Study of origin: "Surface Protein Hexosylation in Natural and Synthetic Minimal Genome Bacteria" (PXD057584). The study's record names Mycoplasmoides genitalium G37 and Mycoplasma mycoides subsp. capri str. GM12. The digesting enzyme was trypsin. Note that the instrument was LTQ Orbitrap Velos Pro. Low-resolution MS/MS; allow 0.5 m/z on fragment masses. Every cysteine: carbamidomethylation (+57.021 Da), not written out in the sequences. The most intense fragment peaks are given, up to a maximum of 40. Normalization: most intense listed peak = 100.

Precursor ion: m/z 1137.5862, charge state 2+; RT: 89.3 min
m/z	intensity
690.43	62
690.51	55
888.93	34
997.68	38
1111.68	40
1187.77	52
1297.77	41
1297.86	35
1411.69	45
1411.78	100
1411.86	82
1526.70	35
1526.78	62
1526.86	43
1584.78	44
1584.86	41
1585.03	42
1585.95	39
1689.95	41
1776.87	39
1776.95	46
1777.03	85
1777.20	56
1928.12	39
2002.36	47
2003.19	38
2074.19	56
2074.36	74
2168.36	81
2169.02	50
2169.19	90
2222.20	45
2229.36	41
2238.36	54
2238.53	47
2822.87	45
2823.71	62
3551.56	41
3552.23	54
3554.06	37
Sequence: TVALISYDNSVNHAVTELAEK
Probability: 0.99
Modified residues: none
Formula: C99H160N26O35
Calculated monoisotopic mass: 2273.1539 Da
Mass error: +1.7 ppm
Share of listed intensity explained: 32%
Protein: Helix-turn-helix domain, rpiR family protein (TS59_0043, A0AAE2EIS9)
Protein positions: 130-150
Measured neutral mass: 2273.158 Da
Order not fixed by the main ion series: T1-V2, A3-I5, S10-V11, H13-V15, T16-L18, A19-K21
Annotation:
690.43	y6
888.93	y16^2
997.68	y9
1111.68	y10
1297.77	y12
1411.78	y13
1526.78	y14
1584.78	b15
1689.95	y15
1777.03	y16
1928.12	b18
2074.36	y19